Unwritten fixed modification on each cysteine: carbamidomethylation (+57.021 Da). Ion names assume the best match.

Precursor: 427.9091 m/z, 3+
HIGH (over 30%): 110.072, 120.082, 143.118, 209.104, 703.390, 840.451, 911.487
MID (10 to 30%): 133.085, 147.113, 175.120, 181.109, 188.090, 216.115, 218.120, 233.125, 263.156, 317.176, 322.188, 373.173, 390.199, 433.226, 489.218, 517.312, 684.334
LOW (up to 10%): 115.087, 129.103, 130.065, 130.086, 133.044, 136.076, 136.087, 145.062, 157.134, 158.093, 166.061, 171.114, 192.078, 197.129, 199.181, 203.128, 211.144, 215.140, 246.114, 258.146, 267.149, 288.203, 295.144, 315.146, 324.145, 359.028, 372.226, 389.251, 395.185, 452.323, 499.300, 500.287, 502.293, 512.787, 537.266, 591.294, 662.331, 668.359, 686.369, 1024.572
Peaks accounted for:
mz,ion
175.12,y1 +R
288.20,y2 +L
389.25,y3 +T
517.31,y4 +Q
703.39,y5 +W
840.45,y6 +H
911.49,y7 +A
1024.57,y8 +I
512.79,y8²⁺
145.06,b2 +SG
258.15,b3 +I
158.09,y1-NH3
372.23,y3-NH3
499.30,y4-H2O
500.29,y4-NH3
686.37,y5-NH3
143.12,GI-CO internal
171.11,GI internal
181.11,AH-CO internal
197.13,TL-H2O internal
209.10,AH internal
215.14,TL internal
315.15,WQ internal
322.19,IAH internal
324.15,HW internal
395.19,AHW internal
110.07,H immonium
Candidates:
1. SGIIAHWQTLR (99%)
Mods: none | Elemental formula: C58H92N18O15 | Share of listed intensity explained: 60%

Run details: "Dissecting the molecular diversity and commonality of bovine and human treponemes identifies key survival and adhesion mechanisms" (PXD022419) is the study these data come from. The sample: material: cell pellet. Proteins were digested with trypsin. Source instrument: Q Exactive.